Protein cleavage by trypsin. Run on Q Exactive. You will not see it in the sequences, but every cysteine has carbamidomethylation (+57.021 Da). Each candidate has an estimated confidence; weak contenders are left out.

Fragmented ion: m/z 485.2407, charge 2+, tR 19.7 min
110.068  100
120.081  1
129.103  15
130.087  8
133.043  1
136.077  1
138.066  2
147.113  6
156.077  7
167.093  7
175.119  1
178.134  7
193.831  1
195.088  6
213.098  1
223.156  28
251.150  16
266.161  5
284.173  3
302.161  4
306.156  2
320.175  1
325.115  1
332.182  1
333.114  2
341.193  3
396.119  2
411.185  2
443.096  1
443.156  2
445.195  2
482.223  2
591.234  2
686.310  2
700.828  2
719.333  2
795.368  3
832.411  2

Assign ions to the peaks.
[(147.113, "y1"), (284.173, "y2"), (341.193, "y3"), (719.333, "y6"), (832.411, "y7"), (251.150, "b2"), (411.185, "b3"), (482.223, "b4"), (686.310, "b6"), (129.103, "y1-H2O"), (130.087, "y1-NH3"), (266.161, "y2-H2O"), (223.156, "a2"), (167.093, "int(GH-CO)"), (195.088, "int(GH)"), (120.081, "imm. F"), (133.043, "imm. C(cam)")]

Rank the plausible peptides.
HLCAFGHK
Est. probability: 0.99
Other possibilities: n/a

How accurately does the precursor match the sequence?
The m/z calculates to 485.2398, so the error is +1.8 ppm.

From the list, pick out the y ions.
y1, y2, y3, y6 and y7.

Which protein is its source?
Tyrosine--tRNA ligase (tyrS, A0A0B7H1I0, Treponema phagedenis), residues 58 to 65.

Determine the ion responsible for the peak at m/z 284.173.
m/z 284.173 is labelled y2, which refers to the last 2 residues (HK), charge 1+.